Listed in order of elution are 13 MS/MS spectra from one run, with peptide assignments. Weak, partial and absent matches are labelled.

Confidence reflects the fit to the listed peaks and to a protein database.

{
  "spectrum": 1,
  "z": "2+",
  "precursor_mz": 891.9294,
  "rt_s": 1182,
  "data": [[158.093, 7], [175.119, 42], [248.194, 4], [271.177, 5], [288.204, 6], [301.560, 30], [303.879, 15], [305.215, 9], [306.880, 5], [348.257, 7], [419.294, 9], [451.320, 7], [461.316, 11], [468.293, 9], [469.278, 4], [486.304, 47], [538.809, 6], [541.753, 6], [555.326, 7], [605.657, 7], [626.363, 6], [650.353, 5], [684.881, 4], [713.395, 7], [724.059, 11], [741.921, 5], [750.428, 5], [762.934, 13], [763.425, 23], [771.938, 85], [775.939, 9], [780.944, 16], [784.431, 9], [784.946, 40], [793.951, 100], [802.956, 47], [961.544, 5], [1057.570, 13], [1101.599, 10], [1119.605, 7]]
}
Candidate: (+304.21)-RTATS(+79.97)ASAS(+79.97)PTLR
Reliability: low, 40%
Next best: (+304.21)-RT(+79.97)ATSASAS(+79.97)PTLR [very low, 35%]; (+304.21)-RTAT(+79.97)SASAS(+79.97)PTLR [very low, 20%]
Same sequence; the site is what is uncertain.
Peak annotations under the best match: 486.304 y4; 175.119 y1; 461.316 b1; 305.215 whole tag; 468.293 y4-H2O; 784.431 y8-H3PO4; 555.326 y5-H3PO4; 158.093 y1-NH3; 713.395 y7-H3PO4; 288.204 y2; 626.363 y6-H3PO4; 961.544 b7-H3PO4; 271.177 y2-NH3; 469.278 y4-NH3

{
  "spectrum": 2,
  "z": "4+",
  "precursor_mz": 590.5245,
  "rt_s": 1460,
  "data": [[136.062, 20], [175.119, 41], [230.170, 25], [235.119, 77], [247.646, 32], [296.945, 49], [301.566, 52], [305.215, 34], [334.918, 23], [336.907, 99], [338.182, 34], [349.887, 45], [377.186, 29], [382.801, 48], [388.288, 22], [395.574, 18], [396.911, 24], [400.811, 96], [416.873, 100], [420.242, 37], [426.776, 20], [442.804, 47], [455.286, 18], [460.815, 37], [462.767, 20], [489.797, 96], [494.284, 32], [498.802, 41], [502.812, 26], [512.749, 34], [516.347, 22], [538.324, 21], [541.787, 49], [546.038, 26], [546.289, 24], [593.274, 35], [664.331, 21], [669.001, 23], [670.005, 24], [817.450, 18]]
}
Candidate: (+304.21)-DK(+304.21)GS(+79.97)PHS(+79.97)EGSDRYR
Reliability: fairly high, 90%
Next best: (+304.21)-DK(+304.21)GS(+79.97)PHSEGS(+79.97)DRYR [very low, 5%]
Same sequence; the site is what is uncertain.
Mods: a TMTpro tag on the N-terminus, a TMTpro tag on K2, phosphorylation on S4 and phosphorylation on S7; Formula: C80[13C]14H151N25[15N]4O37P2; Mass error: +1.6 ppm
Peak annotations under the best match: 489.797 b4-H3PO4++; 175.119 y1; 420.242 b1; 593.274 y10-H3PO4++; 305.215 whole tag; 338.182 y2; 247.646 y3++; 494.284 y3; 377.186 y6++; 538.324 b5-H3PO4++; 426.776 b2++; 455.286 b3++

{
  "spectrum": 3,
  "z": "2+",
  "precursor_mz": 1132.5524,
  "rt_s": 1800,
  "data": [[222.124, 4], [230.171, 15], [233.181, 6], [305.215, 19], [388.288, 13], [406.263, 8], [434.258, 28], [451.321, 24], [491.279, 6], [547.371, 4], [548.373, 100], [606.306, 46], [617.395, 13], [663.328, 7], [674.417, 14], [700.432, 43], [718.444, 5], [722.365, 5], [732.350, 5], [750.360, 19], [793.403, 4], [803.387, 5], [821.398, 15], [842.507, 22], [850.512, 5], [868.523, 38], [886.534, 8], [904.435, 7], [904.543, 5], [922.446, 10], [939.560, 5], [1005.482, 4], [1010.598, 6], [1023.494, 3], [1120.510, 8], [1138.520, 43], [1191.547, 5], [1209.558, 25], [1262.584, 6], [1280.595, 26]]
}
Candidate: (+304.21)-EGDGSATTDAAPATS(+79.97)PK(+304.21)
Reliability: high, 98%
Next best: none in contention
Mods: a TMTpro tag on the N-terminus, phosphorylation on S15 and a TMTpro tag on K17; Formula: C79[13C]14H153N20[15N]4O38P; Mass error: +1.6 ppm
Peak annotations: 548.373 y2; 606.306 b3; 1138.520 b9; 434.258 b1; 1280.595 b11; 1209.558 b10; 451.321 y1; 750.360 b5; 305.215 whole tag; 821.398 b6; 617.395 y3-H3PO4; 922.446 b7; 1120.510 b9-H2O; 886.534 y6-H3PO4; 406.263 a1; 904.435 b7-H2O; 663.328 b4; 491.279 b2; 1262.584 b11-H2O; 722.365 a5; 732.350 b5-H2O; 718.444 y4-H3PO4; 803.387 b6-H2O; 1191.547 b10-H2O; 793.403 a6; 1005.482 b8-H2O; 1023.494 b8

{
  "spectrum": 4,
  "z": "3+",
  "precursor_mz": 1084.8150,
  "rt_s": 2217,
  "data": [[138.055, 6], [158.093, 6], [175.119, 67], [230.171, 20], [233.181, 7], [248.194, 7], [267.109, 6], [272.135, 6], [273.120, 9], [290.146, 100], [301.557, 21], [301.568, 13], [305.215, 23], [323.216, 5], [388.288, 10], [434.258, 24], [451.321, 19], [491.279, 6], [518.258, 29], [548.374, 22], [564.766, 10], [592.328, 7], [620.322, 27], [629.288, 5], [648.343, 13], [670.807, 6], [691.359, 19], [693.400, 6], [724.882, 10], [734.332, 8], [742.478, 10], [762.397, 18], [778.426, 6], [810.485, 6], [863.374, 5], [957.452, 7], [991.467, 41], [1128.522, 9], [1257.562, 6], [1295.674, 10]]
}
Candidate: (+304.21)-EGEAAGGDHET(+79.97)ESTSDK(+304.21)ETDIDDR
Reliability: low, 60%
Next best: (+304.21)-EGEAAGGDHETES(+79.97)TSDK(+304.21)ETDIDDR [very low, 15%]; (+304.21)-EGEAAGGDHETESTS(+79.97)DK(+304.21)ETDIDDR [very low, 10%]; (+304.21)-EGEAAGGDHETEST(+79.97)SDK(+304.21)ETDIDDR [very low, 10%]
Same sequence; the site is what is uncertain.
Peak annotations under the best match: 290.146 y2; 175.119 y1; 991.467 b8; 518.258 y4; 620.322 b3; 434.258 b1; 305.215 whole tag; 691.359 b4; 762.397 b5; 648.343 y8++; 564.766 b9++; 1295.674 y8; 273.120 y2-NH3; 1128.522 b9; 734.332 y6; 592.328 a3; 491.279 b2; 778.426 internal DK(+304.21)ET; 1257.562 b10; 272.135 y2-H2O; 670.807 b11-H3PO4++; 267.109 internal HE; 158.093 y1-NH3; 629.288 b10++; 863.374 y7

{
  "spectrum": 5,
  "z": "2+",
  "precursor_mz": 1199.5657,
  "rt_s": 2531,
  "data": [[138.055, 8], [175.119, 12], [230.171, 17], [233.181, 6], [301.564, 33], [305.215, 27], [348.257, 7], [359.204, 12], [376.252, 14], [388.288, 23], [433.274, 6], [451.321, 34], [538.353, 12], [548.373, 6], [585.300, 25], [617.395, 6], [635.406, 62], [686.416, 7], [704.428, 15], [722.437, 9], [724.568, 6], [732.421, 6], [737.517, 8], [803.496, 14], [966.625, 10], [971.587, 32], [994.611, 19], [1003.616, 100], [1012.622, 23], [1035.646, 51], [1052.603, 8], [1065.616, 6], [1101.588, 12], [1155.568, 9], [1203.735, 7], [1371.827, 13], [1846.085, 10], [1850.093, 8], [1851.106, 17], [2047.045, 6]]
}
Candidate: (+304.21)-K(+304.21)GS(+79.97)S(+79.97)DELQAEPEPSR
Reliability: fairly high, 90%
Next best: none in contention
Mods: a TMTpro tag on the N-terminus, a TMTpro tag on K1, phosphorylation on S3 and phosphorylation on S4; Formula: C82[13C]14H160N22[15N]4O40P2; Mass error: +2.4 ppm; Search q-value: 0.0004
Peak annotations: 305.215 whole tag; 585.300 y5; 359.204 y3; 175.119 y1; 1155.568 y10; 737.517 b1

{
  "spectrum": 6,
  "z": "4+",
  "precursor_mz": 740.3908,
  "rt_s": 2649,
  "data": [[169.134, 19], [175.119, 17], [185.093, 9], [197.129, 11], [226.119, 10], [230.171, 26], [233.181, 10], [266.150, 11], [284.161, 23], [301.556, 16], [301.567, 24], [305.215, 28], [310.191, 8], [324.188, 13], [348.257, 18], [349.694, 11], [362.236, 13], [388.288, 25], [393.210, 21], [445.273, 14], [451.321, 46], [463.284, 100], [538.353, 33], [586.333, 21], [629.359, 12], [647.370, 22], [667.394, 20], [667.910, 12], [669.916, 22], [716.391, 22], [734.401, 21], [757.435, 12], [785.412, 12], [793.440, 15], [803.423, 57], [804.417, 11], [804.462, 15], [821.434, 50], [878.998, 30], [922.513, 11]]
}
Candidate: (+304.21)-GTPSSSPVSPQES(+79.97)PK(+304.21)HESK(+304.21)
Reliability: fairly high, 85%
Next best: (+304.21)-GTPSSSPVS(+79.97)PQESPK(+304.21)HESK(+304.21) [very low, 15%]
Same sequence; the site is what is uncertain.
Mods: a TMTpro tag on the N-terminus, phosphorylation on S13, a TMTpro tag on K15 and a TMTpro tag on K19; Formula: C106[13C]21H208N27[15N]6O44P; Mass error: +0.8 ppm; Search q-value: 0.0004
Peak annotations under the best match: 463.284 b2; 803.423 b6-H2O; 821.434 b6; 451.321 y1; 538.353 y2; 878.998 y10-H3PO4++; 305.215 whole tag; 284.161 internal SPV; 647.370 b4; 716.391 b5-H2O; 734.401 b5; 667.394 y3; 169.134 internal PV-CO; 804.462 y4; 793.440 a6; 445.273 y6+++; 362.236 b1; 629.359 b4-H2O; 197.129 internal PV; 266.150 internal SPV-H2O; 922.513 y11-H3PO4++; 226.119 internal PQ; 185.093 internal PS

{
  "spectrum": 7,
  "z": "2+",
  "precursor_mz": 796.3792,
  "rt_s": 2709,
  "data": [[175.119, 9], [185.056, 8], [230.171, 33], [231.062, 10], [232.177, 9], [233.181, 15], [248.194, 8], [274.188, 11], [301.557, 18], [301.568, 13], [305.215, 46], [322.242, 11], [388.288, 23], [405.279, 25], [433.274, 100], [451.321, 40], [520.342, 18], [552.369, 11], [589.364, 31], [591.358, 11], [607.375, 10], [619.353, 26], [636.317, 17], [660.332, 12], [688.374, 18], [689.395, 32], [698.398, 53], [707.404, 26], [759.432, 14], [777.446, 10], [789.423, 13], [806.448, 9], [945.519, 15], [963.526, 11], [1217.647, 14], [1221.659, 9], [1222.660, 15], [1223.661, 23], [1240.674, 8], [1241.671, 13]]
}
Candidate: (+304.21)-QWS(+79.97)TSS(+79.97)K(+304.21)
Reliability: medium, 75%
Next best: (+304.21)-QWST(+79.97)SS(+79.97)K(+304.21) [very low, 20%]
Same sequence; the site is what is uncertain.
Peak annotations under the best match: 433.274 b1; 305.215 whole tag; 451.321 y1; 619.353 b2; 405.279 a1; 520.342 y2-H3PO4; 688.374 b3-H3PO4; 789.423 b4-H3PO4; 591.358 a2; 607.375 y3-H3PO4

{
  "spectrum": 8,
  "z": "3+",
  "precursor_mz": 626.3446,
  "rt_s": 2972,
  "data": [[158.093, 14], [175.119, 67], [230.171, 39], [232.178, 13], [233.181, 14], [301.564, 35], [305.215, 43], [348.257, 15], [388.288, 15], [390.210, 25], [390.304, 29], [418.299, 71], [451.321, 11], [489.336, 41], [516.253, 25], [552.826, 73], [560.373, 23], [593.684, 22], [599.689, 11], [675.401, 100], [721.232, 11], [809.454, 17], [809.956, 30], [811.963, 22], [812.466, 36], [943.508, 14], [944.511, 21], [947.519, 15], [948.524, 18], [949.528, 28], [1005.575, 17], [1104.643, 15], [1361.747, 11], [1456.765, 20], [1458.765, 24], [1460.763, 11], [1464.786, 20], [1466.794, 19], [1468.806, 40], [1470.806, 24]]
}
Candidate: (+304.21)-LAADVGK(+304.21)GS(+79.97)SQR
Reliability: fairly high, 95%
Next best: none in contention
Mods: a TMTpro tag on the N-terminus, a TMTpro tag on K7 and phosphorylation on S9; Formula: C64[13C]14H136N19[15N]4O27P; Mass error: +2.9 ppm; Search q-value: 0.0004
Peak annotations: 675.401 b4; 552.826 y8-H3PO4++; 418.299 b1; 175.119 y1; 305.215 whole tag; 489.336 b2; 390.304 a1; 516.253 y5-H3PO4; 390.210 y3; 560.373 b3; 593.684 precursor-H3PO4+++; 1005.575 y7-H3PO4; 1104.643 y8-H3PO4; 158.093 y1-NH3; 1361.747 y11-H3PO4

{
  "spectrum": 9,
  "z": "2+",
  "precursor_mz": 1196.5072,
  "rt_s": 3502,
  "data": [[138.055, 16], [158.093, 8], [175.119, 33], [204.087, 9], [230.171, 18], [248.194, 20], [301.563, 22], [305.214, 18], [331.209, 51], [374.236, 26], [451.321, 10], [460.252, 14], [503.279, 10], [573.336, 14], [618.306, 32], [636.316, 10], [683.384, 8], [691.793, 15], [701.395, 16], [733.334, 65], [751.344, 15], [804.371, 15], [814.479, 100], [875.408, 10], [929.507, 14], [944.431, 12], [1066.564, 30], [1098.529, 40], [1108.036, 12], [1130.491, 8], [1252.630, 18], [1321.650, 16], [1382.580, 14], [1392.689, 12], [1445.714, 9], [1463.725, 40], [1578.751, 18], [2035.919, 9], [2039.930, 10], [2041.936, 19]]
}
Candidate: (+304.21)-S(+79.97)EDDAAS(+79.97)GEHDIQIEGVR
Reliability: high, 99%
Next best: none in contention
Mods: a TMTpro tag on the N-terminus, phosphorylation on S1 and phosphorylation on S7; Formula: C85[13C]7H149N25[15N]2O43P2; Mass error: +1.9 ppm; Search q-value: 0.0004
Peak annotations: 814.479 y7; 733.334 b4-H3PO4; 331.209 y3; 1463.725 y14-H3PO4; 175.119 y1; 618.306 b3-H3PO4; 1066.564 y9; 305.214 whole tag; 1252.630 y11; 1578.751 y15-H3PO4; 1321.650 y12-H3PO4; 701.395 y6; 804.371 b5-H3PO4; 460.252 y4; 573.336 y5; 929.507 y8; 1392.689 y13-H3PO4; 875.408 b6-H3PO4; 503.279 b2-H3PO4; 683.384 y6-H2O; 158.093 y1-NH3

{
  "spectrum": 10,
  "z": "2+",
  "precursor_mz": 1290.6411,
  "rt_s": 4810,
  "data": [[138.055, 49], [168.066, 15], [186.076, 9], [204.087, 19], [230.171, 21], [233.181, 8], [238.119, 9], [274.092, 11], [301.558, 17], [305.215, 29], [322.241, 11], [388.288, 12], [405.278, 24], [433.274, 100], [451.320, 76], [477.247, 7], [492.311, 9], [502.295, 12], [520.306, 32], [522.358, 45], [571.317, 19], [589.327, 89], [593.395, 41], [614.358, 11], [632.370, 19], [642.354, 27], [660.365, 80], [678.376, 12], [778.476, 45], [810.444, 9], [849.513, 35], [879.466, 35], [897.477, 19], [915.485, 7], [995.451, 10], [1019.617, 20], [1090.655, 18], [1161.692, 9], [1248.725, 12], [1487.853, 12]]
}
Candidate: (+304.21)-QSS(+79.97)APAS(+79.97)PAASAAGLAGQAAK(+304.21)
Reliability: fairly high, 95%
Next best: none in contention
Mods: a TMTpro tag on the N-terminus, phosphorylation on S3, phosphorylation on S7 and a TMTpro tag on K21; Formula: C91[13C]14H178N26[15N]4O40P2; Mass error: +1.3 ppm; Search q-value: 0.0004
Peak annotations: 433.274 b1; 589.327 b3-H3PO4; 660.365 b4-H3PO4; 451.320 y1; 778.476 y5; 522.358 y2; 593.395 y3; 849.513 y6; 520.306 b2; 305.215 whole tag; 405.278 a1; 1019.617 y8; 1090.655 y9; 1487.853 y14; 1248.725 y11; 502.295 b2-H2O; 995.451 b7-H3PO4; 492.311 a2; 1161.692 y10

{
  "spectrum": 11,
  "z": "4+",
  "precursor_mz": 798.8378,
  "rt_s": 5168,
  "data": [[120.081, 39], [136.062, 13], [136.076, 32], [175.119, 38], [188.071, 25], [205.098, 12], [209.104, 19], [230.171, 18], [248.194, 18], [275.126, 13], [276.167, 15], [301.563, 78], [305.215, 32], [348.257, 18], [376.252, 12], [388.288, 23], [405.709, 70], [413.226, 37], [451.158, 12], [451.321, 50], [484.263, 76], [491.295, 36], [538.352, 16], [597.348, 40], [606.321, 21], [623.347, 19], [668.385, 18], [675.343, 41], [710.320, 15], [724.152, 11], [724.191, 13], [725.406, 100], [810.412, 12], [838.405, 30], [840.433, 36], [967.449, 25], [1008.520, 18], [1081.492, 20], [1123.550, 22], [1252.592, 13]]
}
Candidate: (+304.21)-WDS(+79.97)YENFNQHHEDS(+79.97)VDGALAHTR
Reliability: high, 99%
Next best: none in contention
Mods: a TMTpro tag on the N-terminus, phosphorylation on S3 and phosphorylation on S14; Formula: C125[13C]7H189N37[15N]2O50P2; Mass error: +3.9 ppm
Peak annotations: 725.406 y7; 484.263 y4; 675.343 b3-H3PO4; 597.348 y5; 120.081 imm. F; 175.119 y1; 413.226 y3; 840.433 y8; 491.295 b1; 305.215 whole tag; 136.076 imm. Y; 838.405 b4-H3PO4; 967.449 b5-H3PO4; 1123.550 y11-H3PO4; 606.321 b2; 1081.492 b6-H3PO4; 209.104 internal AH; 668.385 y6; 1008.520 y10-H3PO4; 276.167 y2; 1252.592 y12-H3PO4; 275.126 internal HH

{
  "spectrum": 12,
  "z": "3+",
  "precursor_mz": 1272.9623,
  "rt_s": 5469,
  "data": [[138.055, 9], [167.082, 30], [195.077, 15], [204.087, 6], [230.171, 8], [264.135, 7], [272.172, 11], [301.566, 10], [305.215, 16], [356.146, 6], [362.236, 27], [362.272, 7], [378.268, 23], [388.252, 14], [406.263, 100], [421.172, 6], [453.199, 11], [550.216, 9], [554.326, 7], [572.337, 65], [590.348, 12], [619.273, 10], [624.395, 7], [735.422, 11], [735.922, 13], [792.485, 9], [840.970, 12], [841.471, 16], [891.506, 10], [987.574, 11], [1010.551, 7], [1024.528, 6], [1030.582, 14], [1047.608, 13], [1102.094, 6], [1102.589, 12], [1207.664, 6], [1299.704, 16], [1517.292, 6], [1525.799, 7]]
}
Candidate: (+304.21)-TPS(+79.97)PPEEPSPLPSPTAS(+79.97)PNHTLAPASPAPVRPR
Reliability: very low, 25%
Next best: (+304.21)-TPS(+79.97)PPEEPSPLPS(+79.97)PTASPNHTLAPASPAPVRPR [very low, 25%]; (+304.21)-TPSPPEEPS(+79.97)PLPSPTAS(+79.97)PNHTLAPASPAPVRPR [very low, 10%]; (+304.21)-TPSPPEEPS(+79.97)PLPS(+79.97)PTASPNHTLAPASPAPVRPR [very low, 10%]; none of these [very low, 30%]
Same sequence; the site is what is uncertain.
Peak annotations under the best match: 406.263 b1; 572.337 b3-H3PO4; 378.268 a1; 305.215 whole tag; 841.471 y16++ 13C; 1030.582 y10-NH3; 735.922 y14++ 13C; 1047.608 y10; 1102.589 y22-H3PO4++ 13C; 840.970 y16++; 735.422 y14++; 453.199 internal PPEE; 272.172 y2; 792.485 y7; 624.395 y5; 1102.094 y22-H3PO4++; 1024.528 b7-H3PO4; 356.146 internal PEE

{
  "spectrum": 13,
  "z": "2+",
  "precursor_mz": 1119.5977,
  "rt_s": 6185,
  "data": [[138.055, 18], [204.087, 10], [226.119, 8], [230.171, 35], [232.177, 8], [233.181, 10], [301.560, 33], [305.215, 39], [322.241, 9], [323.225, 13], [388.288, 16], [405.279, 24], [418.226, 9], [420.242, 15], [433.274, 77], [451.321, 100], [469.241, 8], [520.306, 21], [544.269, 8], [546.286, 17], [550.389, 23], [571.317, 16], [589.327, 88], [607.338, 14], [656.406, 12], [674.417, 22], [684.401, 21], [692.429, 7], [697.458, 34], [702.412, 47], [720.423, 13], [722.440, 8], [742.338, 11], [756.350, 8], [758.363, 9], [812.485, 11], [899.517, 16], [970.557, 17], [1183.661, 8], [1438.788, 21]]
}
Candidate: (+304.21)-QSSLPGT(+79.97)GGVASDFVK(+304.21)
Reliability: medium, 65%
Next best: (+304.21)-QSS(+79.97)LPGTGGVASDFVK(+304.21) [very low, 25%]
Same sequence; the site is what is uncertain.
Peak annotations under the best match: 451.321 y1; 589.327 b3-H2O; 433.274 b1; 702.412 b4-H2O; 305.215 whole tag; 697.458 y3; 405.279 a1; 550.389 y2; 520.306 b2; 970.557 y6; 899.517 y5; 607.338 b3; 720.423 b4; 812.485 y4; 1183.661 y9; 692.429 a4

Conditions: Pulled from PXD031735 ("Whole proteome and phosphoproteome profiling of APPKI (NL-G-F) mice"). The sample under study is from Mus musculus. The sample: material: brain. Digested with trypsin. MS2 spectra: HCD, acquired on Q Exactive HF.